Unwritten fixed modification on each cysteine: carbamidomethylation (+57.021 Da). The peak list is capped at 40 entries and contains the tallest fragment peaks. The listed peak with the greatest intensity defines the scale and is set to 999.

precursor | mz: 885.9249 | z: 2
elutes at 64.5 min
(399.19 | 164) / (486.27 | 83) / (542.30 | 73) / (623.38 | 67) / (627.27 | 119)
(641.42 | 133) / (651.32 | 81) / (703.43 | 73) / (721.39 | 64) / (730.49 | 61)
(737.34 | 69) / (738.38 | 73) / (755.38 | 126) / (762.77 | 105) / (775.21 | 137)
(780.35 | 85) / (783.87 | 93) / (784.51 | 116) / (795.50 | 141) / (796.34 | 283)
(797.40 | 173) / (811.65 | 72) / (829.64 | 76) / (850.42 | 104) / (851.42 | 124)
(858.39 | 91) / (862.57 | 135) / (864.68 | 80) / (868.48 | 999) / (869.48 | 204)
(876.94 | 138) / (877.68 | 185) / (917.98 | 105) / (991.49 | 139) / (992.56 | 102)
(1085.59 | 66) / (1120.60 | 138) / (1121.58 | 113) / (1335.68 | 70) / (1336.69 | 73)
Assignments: b10 (991.49), parent-H2O²⁺ (876.94), b11 (1120.60), b11 iso1 (1121.58), b10 iso1 (992.56), b16²⁺ (783.87), y7 (780.35), y6 (651.32), b13 iso1 (1336.69), b13 (1335.68)
Match: GNVLGNTHVVESQSGSW (prob. 90%)
Modified residues: none
Molecular formula: C75H115N23O27
Mass error: +1.1 ppm
Matched intensity: 19%
Bonds covered: 4 of 16
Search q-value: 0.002
Organism: Homo sapiens
Precursor neutral mass: 1769.835 Da
Cleavage: one end was not made by the enzyme

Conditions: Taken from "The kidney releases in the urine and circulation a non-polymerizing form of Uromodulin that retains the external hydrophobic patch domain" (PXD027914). Material from Homo sapiens was analysed. Sample conditions: method: Orbitrap Fusion Lumos, chymotrypsin digest, CID. The digesting enzyme was chymotrypsin. Fragmentation type: CID. Fragments were measured at unit resolution, so match them within 0.5 m/z.